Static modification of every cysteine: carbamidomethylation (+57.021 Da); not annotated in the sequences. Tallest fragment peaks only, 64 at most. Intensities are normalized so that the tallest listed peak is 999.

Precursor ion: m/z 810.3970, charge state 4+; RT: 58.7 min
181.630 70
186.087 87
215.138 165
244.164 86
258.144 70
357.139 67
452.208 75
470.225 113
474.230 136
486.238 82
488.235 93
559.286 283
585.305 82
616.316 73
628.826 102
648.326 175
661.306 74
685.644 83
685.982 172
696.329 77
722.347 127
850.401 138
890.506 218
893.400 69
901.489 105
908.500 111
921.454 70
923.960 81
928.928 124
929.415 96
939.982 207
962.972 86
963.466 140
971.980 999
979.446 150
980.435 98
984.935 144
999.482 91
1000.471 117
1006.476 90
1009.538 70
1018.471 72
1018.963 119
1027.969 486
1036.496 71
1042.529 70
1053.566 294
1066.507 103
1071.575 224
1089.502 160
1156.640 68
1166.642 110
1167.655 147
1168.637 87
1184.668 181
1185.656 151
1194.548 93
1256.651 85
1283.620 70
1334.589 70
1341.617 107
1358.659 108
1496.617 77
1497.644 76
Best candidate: ELDLARPIYLPTASYGHFTNQEYPWEK [90%]
Modified residues: none; Chemical formula: C151H216N36O44; Calculated monoisotopic mass: 3237.5771 Da; Bonds covered: 10 of 26; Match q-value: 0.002; Species: Saccharomyces cerevisiae; Order not fixed by the main ion series: E1-L2, D3-Y9, P11-T12, S14-H17, T19-N20, Q21-E22, P24-K27
Marked peaks: a2 215.138, y2-H2O 258.144, y4 559.286, y17+++ 685.644, y17+++ isotope 685.982, y5 722.347, b8-H2O 890.506, y14++ 893.400, y15++ 928.928, y7 979.446, y25+++ 999.482, y17-H2O++ 1018.963, y17++ 1027.969, b9-H2O 1053.566, b9 1071.575, b10-H2O 1166.642, b10-NH3 1167.655, b10 1184.668, y9 1194.548, y10 1341.617

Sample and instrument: Taxonomy: Saccharomyces cerevisiae. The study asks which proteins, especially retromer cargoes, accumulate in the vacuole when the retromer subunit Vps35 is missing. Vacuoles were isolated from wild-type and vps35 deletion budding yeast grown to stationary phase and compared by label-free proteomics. Proteolysis was carried out with trypsin. Instrument: Orbitrap Eclipse, HCD.